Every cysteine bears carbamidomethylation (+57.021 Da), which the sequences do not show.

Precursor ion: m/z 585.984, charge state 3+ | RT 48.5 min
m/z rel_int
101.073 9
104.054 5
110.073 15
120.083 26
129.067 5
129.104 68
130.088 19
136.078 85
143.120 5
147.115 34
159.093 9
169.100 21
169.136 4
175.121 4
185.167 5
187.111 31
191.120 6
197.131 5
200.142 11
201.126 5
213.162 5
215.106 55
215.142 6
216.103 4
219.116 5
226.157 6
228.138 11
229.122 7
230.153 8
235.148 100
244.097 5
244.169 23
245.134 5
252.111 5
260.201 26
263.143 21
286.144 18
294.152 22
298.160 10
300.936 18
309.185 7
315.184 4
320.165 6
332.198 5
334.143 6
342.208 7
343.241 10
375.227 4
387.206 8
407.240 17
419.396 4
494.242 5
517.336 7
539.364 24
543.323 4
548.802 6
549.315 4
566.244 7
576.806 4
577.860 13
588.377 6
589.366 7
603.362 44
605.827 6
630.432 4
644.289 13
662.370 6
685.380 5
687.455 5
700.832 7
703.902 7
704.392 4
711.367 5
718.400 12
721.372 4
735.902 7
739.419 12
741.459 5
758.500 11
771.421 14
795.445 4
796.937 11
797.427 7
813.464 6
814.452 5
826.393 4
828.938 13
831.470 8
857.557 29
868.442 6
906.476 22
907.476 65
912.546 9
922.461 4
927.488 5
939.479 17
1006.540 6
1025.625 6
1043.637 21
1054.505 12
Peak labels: 101.073 Q immonium; 104.054 M immonium; 110.073 H immonium; 120.083 F immonium; 129.104 y(1)-H2O; 130.088 y(1)-NH3; 147.115 y(1); 187.111 a(2); 215.106 b(2); 230.153 y(2)-CH4SO; 286.144 b(3); 294.152 y(2); 334.143 internal DAF; 343.241 y(3)-CH4SO; 407.240 y(3); 494.242 internal HQID; 539.364 y(5)-CH4SO; 548.802 y(9)++; 603.362 y(5); 605.827 y(10)++; 662.370 y(11)++; 703.902 y(12)-CH4SO++; 735.902 y(12)++; 739.419 y(13)-CH4SO++; 771.421 y(13)++; 796.937 y(14)-CH4SO++; 813.464 y(7)-H2O; 814.452 y(7)-NH3; 828.938 y(14)++; 831.470 y(7)
Match: VDAFLNHQIDPVLM[+15.9949]K
Reliability: 99%
Mods: oxidation on M14 | Formula: C79H126N20O23S | Theoretical neutral mass: 1754.9025 Da | Explained intensity: 39% | Backbone bonds with an ion: 11 of 14 | Protein match: Xanthine phosphoribosyltransferase (xpt, A0A1D2K871) | Residues: 22-36 | Neutral mass: 1754.930 Da | Stretches of unproven order: H7-Q8, I9-D10, P11-V12
Apparently also in the isolation window: KWVQLASVLK/2 at m/z 586.37, with 260.201 y(2); 315.184 b(2); 630.432 y(6); 857.557 y(8); 912.546 b(8); 1025.625 b(9); 1043.637 y(9)

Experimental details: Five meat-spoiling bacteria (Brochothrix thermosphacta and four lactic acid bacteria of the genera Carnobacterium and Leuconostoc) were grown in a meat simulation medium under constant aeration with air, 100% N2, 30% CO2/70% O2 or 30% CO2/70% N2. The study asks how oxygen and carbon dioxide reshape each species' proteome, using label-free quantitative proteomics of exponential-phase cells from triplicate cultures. Sample details: material: bacterial cells; medium: meat simulation medium; time: exponential growth phase. Digestion protease: trypsin. Spectra were acquired by HCD fragmentation; the instrument was Q Exactive HF-X.